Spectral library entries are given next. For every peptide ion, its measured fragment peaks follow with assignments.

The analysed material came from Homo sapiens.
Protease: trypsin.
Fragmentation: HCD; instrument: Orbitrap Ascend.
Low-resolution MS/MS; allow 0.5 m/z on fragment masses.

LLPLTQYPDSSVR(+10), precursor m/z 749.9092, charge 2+
159.01/93
183.15/329
185.14/211 y1
199.09/209
201.00/97
211.10/300
227.14/166 b2
230.04/263
244.11/164
282.11/234
294.16/99
312.11/228
353.24/140 y3-H2O
368.18/90
412.32/121
422.24/112
438.60/125
440.25/166 y4-H2O
446.13/87
458.28/285 y4
486.16/105
537.53/145
538.33/124 b5
568.65/110
573.22/105 y5
575.29/143
585.16/102
599.29/88
603.29/127
627.76/502
636.77/772 y11 2+
652.37/94 y6-H2O
667.46/95
670.37/800 y6
692.03/116
693.31/92
695.30/92
697.47/160
723.46/100
727.52/110
731.92/142
740.77/110 precursor-H2O 2+
758.36/89
759.43/93
760.56/126
780.41/136
781.51/178
815.38/107 y7-H2O
823.64/98
825.36/88
833.41/617 y7
908.50/92 b8-H2O
909.53/121 b8-NH3
912.50/123
944.40/114 y8-NH3
961.48/349 y8
965.61/93
1023.56/156 b9-H2O
1039.51/90
1041.60/109 b9
1060.68/230
1062.51/999 y9
1175.55/263 y10
1272.67/572 y11
Chance of being right: 0.99

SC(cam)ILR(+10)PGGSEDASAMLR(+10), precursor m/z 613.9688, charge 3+
143.01/45
185.09/93 y1
187.07/57
199.05/53
213.02/56
217.00/76
235.01/133
244.02/66
245.03/46
248.06/158 b2
262.97/63
270.17/47
271.99/45
280.14/46 y2-H2O
324.95/51
343.24/49
361.24/64 b3
377.15/50
393.19/75
429.18/43 y3
487.37/60
490.46/111
500.23/119 y4
503.32/48
511.55/47
521.19/43
561.35/58
572.37/48
574.47/55
587.27/147 y5
600.83/126 y12 2+
640.35/68
644.38/131
658.30/319 y6
659.40/77 y6 13C
676.19/47
683.90/94 y13 2+
686.34/68
728.59/57
731.52/52
737.04/188
737.71/51
739.75/63
740.39/512 y14 2+
741.08/97
751.61/64
766.46/64
772.49/68
773.47/74 y7
788.15/73
794.36/106 b7
796.94/999 y15 2+
815.46/51
821.35/62
822.49/74
844.43/58
850.41/56
884.56/61
910.70/46
935.58/55
996.50/54
1022.44/43
1087.69/77
1200.61/56 y12
Chance of being right: 0.99

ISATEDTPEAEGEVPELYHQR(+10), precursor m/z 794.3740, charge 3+
173.11/97 a2
183.04/57 b2-H2O
185.07/50 y1
199.09/110
201.15/67 b2
227.13/155
242.06/60
254.08/81 b3-H2O
287.10/56
296.06/53 y2-NH3
313.16/51 y2
340.15/51
357.09/67
386.14/82
387.14/64
414.24/49
427.21/81
450.22/103 y3
476.69/267 y7 2+
484.15/70 b5-H2O
499.32/82 b10-H2O 2+
526.36/53 y8 2+
527.36/67
551.33/63
567.32/51
568.28/65
569.17/60
570.43/59
610.43/50 y10-H2O 2+
612.28/61
613.31/219 y4
614.28/65 y4 13C
640.48/80
643.29/52
663.80/61
680.74/49
700.34/79 b7-H2O
718.40/65 b7
726.46/160 y5
754.66/49
758.81/87
759.63/90
776.49/120
808.66/83
830.49/51
831.62/52
832.49/378 y14 2+
945.59/67
951.62/101
952.57/999 y7
953.57/110 y7 13C
960.47/50
1004.99/63 y17 2+
1015.43/96 b10
1016.52/56 b10 13C
1051.65/144 y8
1055.53/50 y18 2+
1237.57/182 y10
1330.64/49 b13
1360.66/52
1361.60/96
1366.70/76 y11
1437.73/79 y12
1663.72/65 y14
Chance of being right: 0.99

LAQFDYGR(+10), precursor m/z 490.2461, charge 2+
120.09/185 immonium F
129.05/69
136.08/244 immonium Y
137.18/85
157.04/468 a2
169.13/93
183.02/81
185.12/485 y1 or b2
188.03/72
200.09/85
213.08/77
224.01/82
230.08/127
231.06/209
242.10/164 y2
251.27/130
257.98/198
291.95/67
312.33/77
373.27/81
374.15/207
382.51/175
383.24/132
389.15/701
390.03/81
405.19/954 y3
406.06/92 y3 13C
416.15/99
430.32/68
432.48/77
439.43/70
440.20/76
446.00/69
447.33/72
454.31/75
462.37/80
466.14/87
481.24/120 precursor-H2O 2+
502.22/98 y4-H2O
508.19/89
513.86/69
520.24/624 y4
526.30/119
527.45/106
575.33/154 b5
594.41/79
611.32/97
621.37/71
627.41/133
628.42/199
637.37/68
638.26/98
649.25/82
665.35/92
667.32/999 y5
694.32/146
722.58/95
729.46/76
764.43/86
777.43/160 b7-H2O or y6-H2O
778.41/401
795.43/881 y6
831.36/110
866.46/651 y7
Chance of being right: 0.99

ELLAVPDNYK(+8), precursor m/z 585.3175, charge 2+
120.00/152
129.10/35
143.13/40
157.07/34
173.09/153
185.09/74
191.07/72
197.05/81
201.12/56
215.15/322 a2
217.00/34
219.04/60
225.11/52 b2-H2O
226.06/54
243.12/189 b2
260.24/64
284.15/49
288.15/35
306.07/44
310.14/33
318.14/63 y2
322.67/52 y5 2+
327.14/99
338.18/231 b3-H2O
356.15/63 b3
375.13/49
380.29/43
388.21/165
409.21/123 b4-H2O
413.28/33
427.25/61 b4
432.19/75 y3
452.20/41
462.20/75
473.09/32
475.23/49
485.31/71
490.22/75
535.49/43
547.29/36 y4
596.30/31
607.22/33
622.30/82
626.35/33 y5-H2O
627.26/49 y5-NH3
639.36/44
640.44/51
643.42/53
644.38/999 y5
645.34/49 y5 13C
683.44/36
743.49/309 y6
751.40/101
769.47/48
814.49/291 y7
855.47/96
856.48/246
864.49/57
927.57/216 y8
951.50/147
969.54/103
1022.51/45
1055.54/38
1056.57/98
Chance of being right: 0.99